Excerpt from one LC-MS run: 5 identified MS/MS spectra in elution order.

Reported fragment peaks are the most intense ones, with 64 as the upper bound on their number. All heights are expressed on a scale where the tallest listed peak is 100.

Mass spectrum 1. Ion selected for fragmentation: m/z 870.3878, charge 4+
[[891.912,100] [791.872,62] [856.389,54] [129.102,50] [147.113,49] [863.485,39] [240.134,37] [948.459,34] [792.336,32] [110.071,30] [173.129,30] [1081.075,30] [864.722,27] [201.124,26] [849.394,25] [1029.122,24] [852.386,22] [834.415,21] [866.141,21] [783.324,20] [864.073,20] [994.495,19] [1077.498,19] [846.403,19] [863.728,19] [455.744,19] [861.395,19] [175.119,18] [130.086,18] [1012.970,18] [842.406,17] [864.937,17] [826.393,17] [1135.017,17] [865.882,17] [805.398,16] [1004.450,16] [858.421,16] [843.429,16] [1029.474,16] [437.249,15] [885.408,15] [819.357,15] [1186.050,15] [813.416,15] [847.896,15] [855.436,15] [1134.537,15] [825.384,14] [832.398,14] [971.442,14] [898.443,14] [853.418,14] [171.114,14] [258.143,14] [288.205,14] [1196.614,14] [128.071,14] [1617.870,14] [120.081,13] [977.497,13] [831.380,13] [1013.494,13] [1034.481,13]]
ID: EAGHGPGKDEMTDEELAEGEEEIDHAERELR
Confidence: very likely
Molecular formula: C141H220N42O59S | Calculated mass: 3477.5226 Da | Mass error: -0.2 ppm | Neutral mass: 3477.522 Da | Order taken from the database: E1-D9, E10-T12, G19-D24, H25-E29
Peaks accounted for:
891.912  y15^2
791.872  y13^2
856.389  y14^2
948.459  y16^2
110.071  immonium H
849.394  b9
866.141  p-NH3^4
783.324  b15-H2O^2
1077.498  y18^2
455.744  y7^2
175.119  y1
1012.970  y17^2
1135.017  y19^2
865.882  p-H2O^4
1004.450  y17-NH3^2
847.896  y14-NH3^2
288.205  y2
831.380  b9-H2O

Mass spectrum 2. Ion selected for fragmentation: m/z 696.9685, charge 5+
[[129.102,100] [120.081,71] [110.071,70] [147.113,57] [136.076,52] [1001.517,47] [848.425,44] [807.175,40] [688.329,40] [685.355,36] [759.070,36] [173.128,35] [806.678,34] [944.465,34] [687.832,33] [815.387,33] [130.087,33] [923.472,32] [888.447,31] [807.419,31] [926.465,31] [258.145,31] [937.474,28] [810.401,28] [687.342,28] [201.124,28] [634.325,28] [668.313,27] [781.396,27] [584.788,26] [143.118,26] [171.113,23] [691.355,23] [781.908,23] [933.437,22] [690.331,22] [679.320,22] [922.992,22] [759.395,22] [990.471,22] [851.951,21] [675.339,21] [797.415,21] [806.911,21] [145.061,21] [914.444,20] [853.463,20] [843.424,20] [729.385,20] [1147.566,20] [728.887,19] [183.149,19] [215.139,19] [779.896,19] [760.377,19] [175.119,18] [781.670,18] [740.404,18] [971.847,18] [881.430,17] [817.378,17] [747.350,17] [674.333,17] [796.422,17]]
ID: SGLTPLHLAAQEDRVNVAEVLVNQGAHVDAQTK
Confidence: very likely
Molecular formula: C149H246N46O50 | Calculated mass: 3479.8121 Da | Mass error: -1.7 ppm | Neutral mass: 3479.806 Da | Order taken from the database: S1-G2, T4-N16, V17-E19, V20-L21, N23-Q24, G25-T32
Peaks accounted for:
129.102  y1-H2O
110.071  immonium H
147.113  y1
1001.517  b19^2
130.087  y1-NH3
926.465  y9
258.145  b3
634.325  y12^2
781.396  y7-NH3
584.788  y11^2
851.951  b16^2
145.061  b2
843.424  b16-NH3^2
740.404  y14^2
796.422  y15-NH3^2

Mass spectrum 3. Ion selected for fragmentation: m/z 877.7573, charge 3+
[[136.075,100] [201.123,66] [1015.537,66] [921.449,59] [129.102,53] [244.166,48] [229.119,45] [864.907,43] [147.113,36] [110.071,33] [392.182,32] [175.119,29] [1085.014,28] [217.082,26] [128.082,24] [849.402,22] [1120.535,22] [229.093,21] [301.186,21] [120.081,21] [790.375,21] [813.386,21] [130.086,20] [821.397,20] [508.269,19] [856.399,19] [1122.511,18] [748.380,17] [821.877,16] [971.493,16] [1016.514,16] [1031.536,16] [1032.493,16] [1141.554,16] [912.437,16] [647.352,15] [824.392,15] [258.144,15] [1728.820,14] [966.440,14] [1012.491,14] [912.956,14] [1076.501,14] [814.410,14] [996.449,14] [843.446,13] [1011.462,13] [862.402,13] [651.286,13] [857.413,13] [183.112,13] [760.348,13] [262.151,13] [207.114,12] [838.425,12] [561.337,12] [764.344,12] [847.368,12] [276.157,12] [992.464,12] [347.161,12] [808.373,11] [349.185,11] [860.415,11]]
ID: DLYANNVLSGGTTM(ox)YPGIADRMQK
Confidence: very likely
Molecular formula: C112H179N31O38S2 | Calculated mass: 2630.2469 Da | Mass error: +1.2 ppm | Neutral mass: 2630.250 Da | Order taken from the database: D1-L2, N5-V7, G10-Y15, P16-I18, A19-Q23
Peaks accounted for:
136.075  immonium Y
201.123  a2
1015.537  y9
921.449  y17^2
129.102  y1-H2O
229.119  b2
864.907  y16^2
147.113  y1
392.182  b3
1085.014  y20^2
1120.535  y21^2
229.093  int(NN)
790.375  b7
130.086  y1-NH3
821.397  y15^2
508.269  y9^2
856.399  y16-NH3^2
748.380  y6
912.437  y17-H2O^2
258.144  y2-NH3
1728.820  y16
1076.501  y20-NH3^2
843.446  y7-H2O

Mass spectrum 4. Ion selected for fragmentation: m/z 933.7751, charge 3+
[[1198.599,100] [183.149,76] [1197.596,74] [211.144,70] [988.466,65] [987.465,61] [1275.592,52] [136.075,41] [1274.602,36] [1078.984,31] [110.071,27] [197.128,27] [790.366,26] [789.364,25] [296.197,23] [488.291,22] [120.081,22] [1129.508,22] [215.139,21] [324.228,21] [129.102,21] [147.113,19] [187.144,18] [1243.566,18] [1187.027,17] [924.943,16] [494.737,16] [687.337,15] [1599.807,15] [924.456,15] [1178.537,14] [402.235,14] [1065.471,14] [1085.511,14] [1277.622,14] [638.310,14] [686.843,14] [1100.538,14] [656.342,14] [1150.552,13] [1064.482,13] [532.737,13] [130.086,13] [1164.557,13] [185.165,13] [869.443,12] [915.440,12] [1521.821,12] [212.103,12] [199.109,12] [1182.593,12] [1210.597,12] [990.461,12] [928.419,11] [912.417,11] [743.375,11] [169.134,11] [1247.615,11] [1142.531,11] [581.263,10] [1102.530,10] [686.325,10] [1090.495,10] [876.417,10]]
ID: LTVIDTPGFGDHINNENC(cam)WQPIMK
Confidence: very likely
Molecular formula: C123H187N33O38S2 | Calculated mass: 2798.3156 Da | Mass error: -4.3 ppm | Neutral mass: 2798.303 Da | Order taken from the database: L1-T2, P7-F9, G10-Q20, P21-M23
Peaks accounted for:
1078.984  y18^2
110.071  immonium H
197.128  b2-H2O
296.197  b3-H2O
488.291  y4
120.081  immonium F
1129.508  y19^2
215.139  b2
129.102  y1-H2O
147.113  y1
187.144  a2
1243.566  y21^2
1187.027  y20^2
130.086  y1-NH3
990.461  b18-H2O^2
928.419  y15^2

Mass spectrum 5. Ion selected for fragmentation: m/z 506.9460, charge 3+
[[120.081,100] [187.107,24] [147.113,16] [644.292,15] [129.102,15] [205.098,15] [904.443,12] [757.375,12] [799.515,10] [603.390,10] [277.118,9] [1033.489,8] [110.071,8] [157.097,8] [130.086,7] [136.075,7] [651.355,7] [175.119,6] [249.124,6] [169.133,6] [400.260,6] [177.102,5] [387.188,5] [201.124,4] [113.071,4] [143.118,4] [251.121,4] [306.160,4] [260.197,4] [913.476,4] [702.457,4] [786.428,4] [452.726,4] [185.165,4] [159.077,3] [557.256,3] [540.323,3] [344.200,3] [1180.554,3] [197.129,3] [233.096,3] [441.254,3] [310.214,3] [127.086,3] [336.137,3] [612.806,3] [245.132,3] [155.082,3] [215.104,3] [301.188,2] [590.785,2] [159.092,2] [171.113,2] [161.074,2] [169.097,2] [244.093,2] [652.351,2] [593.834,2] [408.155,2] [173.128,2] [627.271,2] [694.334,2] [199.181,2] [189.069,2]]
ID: TMTGLDTPVLMVIK
Confidence: very likely
Molecular formula: C67H119N15O20S2 | Calculated mass: 1517.8197 Da | Mass error: -2.3 ppm | Neutral mass: 1517.816 Da | Order taken from the database: T1-M2, T3-T7, L10-V12
Peaks accounted for:
147.113  y1
129.102  y1-H2O
205.098  a2
799.515  y7
603.390  y5
130.086  y1-NH3
400.260  y7^2
260.197  y2
702.457  y6
233.096  b2

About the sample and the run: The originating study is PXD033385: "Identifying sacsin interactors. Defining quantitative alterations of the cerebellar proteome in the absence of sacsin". Species listed for the study: Homo sapiens and Mus musculus. Peptides were produced with trypsin as the protease. Which fragmentation method? HCD.